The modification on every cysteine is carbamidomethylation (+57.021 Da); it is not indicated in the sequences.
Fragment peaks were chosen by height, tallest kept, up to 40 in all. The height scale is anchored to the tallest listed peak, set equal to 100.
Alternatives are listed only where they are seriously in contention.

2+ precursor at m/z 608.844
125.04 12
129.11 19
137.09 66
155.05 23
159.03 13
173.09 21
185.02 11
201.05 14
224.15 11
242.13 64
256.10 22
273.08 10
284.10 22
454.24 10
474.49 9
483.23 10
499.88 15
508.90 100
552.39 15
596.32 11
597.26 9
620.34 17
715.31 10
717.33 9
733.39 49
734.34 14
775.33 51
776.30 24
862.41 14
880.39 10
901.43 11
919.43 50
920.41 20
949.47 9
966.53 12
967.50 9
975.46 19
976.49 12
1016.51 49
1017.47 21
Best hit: LSPWIR[Label:13C(6)15N(4)]PDSK[Label:13C(6)15N(2)] (confidence 99%)
Mods: a heavy SILAC label on R6 and a heavy SILAC label on K10
Molecular formula: C43[13C]12H87N9[15N]6O15
Calculated mass: 1215.6731 Da
Intensity explained: 70%
From protein: Protein arginine N-methyltransferase 5 (PRMT5, O14744)
Protein's organism: Homo sapiens
Measured neutral mass: 1215.673 Da
Order taken from the database: P7-D8
Explained peaks:
508.90 → y8++
137.09 → y1-H2O
242.13 → y2
919.43 → y7
1016.51 → y8
733.39 → y6
155.05 → y1
1017.47 → y8 isotope
173.09 → a2
920.41 → y7 isotope
975.46 → b8
620.34 → y5
552.39 → y9++
499.88 → y8-H2O++
734.34 → y6 isotope
201.05 → b2
159.03 → W immonium
976.49 → b8 isotope
224.15 → y2-H2O
901.43 → y7-H2O
454.24 → y4
715.31 → y6-H2O

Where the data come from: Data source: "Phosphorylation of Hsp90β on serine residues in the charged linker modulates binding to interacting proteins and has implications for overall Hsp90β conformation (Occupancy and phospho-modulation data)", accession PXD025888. The sample originates from Homo sapiens. Analysis was carried out on Orbitrap Fusion. Low-resolution MS/MS; allow 0.5 m/z on fragment masses.